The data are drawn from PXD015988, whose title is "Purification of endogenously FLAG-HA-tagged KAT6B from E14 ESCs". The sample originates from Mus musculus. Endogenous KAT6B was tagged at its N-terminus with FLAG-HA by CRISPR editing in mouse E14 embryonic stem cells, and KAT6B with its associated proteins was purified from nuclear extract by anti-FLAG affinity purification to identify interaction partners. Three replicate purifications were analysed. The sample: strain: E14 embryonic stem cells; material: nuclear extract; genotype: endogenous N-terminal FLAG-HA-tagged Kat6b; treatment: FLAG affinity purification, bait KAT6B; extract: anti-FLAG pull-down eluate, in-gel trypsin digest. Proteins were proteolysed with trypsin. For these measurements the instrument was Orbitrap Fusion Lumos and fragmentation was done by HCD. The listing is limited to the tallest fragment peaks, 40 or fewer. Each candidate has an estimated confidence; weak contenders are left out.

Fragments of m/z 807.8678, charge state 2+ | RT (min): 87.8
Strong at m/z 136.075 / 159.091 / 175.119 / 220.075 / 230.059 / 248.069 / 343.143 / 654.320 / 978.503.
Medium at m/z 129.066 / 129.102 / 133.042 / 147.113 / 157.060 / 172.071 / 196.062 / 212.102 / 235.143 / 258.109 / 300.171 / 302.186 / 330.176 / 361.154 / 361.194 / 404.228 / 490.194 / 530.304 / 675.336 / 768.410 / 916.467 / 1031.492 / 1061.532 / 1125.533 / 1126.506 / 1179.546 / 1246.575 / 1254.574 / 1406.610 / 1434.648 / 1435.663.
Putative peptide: C[Carbamidomethyl]SIEM[Oxidation]PNISYAWK (prob. 99%)
Mods: carbamidomethylation on C1 and oxidation on M5; Matched intensity: 68%; Bond coverage: 7 of 12; Source protein: Nucleolar RNA helicase 2 (Ddx21, Q9JIK5); Organism: Mus musculus; Neutral mass: 1613.721 Da; Order not shown by the fragments: C1-S2, P6-I8, S9-Y10, A11-W12
What each peak is: 129.102 (y1-H2O+) | 133.042 (a1+) | 136.075 (Imm-Y) | 147.113 (y1+) | 159.091 (Imm-W) | 212.102 (internal PN) | 220.075 (a2+) | 230.059 (b2-H2O+) | 248.069 (b2+) | 343.143 (b3-H2O+) | 361.154 (b3+) | 404.228 (y3+) | 490.194 (b4+) | 654.320 (y5+) | 675.336 (y11-H2O++) | 978.503 (y8+) | 1061.532 (y9-CH4SO+) | 1125.533 (y9+) | 1254.574 (y10+)